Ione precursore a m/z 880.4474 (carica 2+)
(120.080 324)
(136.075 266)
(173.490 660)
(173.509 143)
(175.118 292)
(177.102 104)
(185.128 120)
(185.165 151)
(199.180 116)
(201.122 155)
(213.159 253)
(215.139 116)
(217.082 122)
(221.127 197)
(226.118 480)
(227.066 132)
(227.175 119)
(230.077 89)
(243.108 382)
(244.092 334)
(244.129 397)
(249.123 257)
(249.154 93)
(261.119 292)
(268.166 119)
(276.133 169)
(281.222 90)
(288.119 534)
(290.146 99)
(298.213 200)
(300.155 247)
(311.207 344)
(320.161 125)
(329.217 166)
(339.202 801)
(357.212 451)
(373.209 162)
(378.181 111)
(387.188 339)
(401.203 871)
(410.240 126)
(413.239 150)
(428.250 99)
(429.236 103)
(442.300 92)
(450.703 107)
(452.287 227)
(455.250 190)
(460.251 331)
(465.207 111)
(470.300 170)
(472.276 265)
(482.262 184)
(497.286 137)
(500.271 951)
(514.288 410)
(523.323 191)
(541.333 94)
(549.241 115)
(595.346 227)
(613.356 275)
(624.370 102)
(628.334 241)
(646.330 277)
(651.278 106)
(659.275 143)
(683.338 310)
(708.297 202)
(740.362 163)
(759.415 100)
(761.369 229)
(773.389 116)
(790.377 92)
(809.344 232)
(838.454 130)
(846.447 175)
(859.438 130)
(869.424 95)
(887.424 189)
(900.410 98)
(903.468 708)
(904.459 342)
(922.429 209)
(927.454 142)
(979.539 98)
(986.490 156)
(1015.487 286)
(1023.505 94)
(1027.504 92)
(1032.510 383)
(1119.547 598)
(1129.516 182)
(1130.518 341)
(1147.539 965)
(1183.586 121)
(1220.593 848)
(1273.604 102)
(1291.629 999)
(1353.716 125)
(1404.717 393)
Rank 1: IVTDALPGALTGGEGFQN
Conf.: 0.99
Alternative assignments: none close
Molecular formula: C77H122N20O27
Calculated monoisotopic mass: 1758.8788 Da
Matched intensity: 37%
Source protein: Isoform 3 of Rho GTPase-activating protein 17 (Arhgap17, Q3UIA2-3)
Protein's organism: Mus musculus
Order not fixed by the main ion series: I1-V2, T3-D4, P7-A9, G13-E14, G15-F16, Q17-N18
Peak annotations: 261.119 -> y2, 465.207 -> y4, 651.278 -> y6, 708.297 -> y7, 809.344 -> y8, 922.429 -> y9, 1147.539 -> y12, 213.159 -> b2, 429.236 -> b4, 500.271 -> b5, 613.356 -> b6, 243.108 -> y2-H2O, 244.092 -> y2-NH3, 1129.516 -> y12-H2O, 1130.518 -> y12-NH3, 482.262 -> b5-H2O, 595.346 -> b6-H2O, 185.165 -> a2, 472.276 -> a5, 226.118 -> internal PGA, 268.166 -> internal LPG, 288.119 -> internal TDA, 300.155 -> internal DAL, 339.202 -> internal ALPG, 387.188 -> internal VTDA, 401.203 -> internal TDAL, 120.080 -> imm. F

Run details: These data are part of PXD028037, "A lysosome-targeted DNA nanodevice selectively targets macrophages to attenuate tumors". Sample source (organism): Mus musculus. The proteins underwent trypsin digestion. The measurements used Orbitrap Fusion Lumos as the mass spectrometer and HCD for fragmentation.